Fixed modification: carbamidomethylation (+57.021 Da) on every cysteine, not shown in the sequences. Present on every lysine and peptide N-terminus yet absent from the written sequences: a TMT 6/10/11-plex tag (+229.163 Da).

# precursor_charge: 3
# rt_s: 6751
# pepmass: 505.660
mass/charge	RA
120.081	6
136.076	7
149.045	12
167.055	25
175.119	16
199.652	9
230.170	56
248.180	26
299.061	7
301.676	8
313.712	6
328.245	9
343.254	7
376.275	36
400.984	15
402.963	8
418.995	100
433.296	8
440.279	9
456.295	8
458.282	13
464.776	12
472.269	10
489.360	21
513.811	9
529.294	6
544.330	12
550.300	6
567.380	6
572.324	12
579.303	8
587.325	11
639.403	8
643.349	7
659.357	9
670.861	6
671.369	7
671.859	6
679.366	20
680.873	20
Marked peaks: 376.275 is y1 +K, 489.360 is y2 +I, 456.295 is b6 2+, 513.811 is b7 2+ +D, 567.380 is b3-NH3, 230.170 is cleaved tag
Ranking:
* RVVVVEDIK [0.90]
Calculated mass: 1513.9598 Da; Bond coverage: 3 of 8; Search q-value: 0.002; Protein: Transcription elongation factor A N-terminal and central domain-containing protein 2 (TCEANC2, Q96MN5); Protein positions: 35-43; Observed mass: 1513.958 Da

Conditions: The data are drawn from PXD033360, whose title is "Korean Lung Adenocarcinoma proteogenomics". Sample from Homo sapiens. Sample conditions: material: lung tissue; clinical group: never-smoker lung adenocarcinoma without EGFR or ALK alteration; extract: tryptic peptides, high-pH reversed-phase fraction, global proteome; fraction: 3. The digesting enzyme was trypsin. Spectra from Q Exactive, fragmentation method HCD.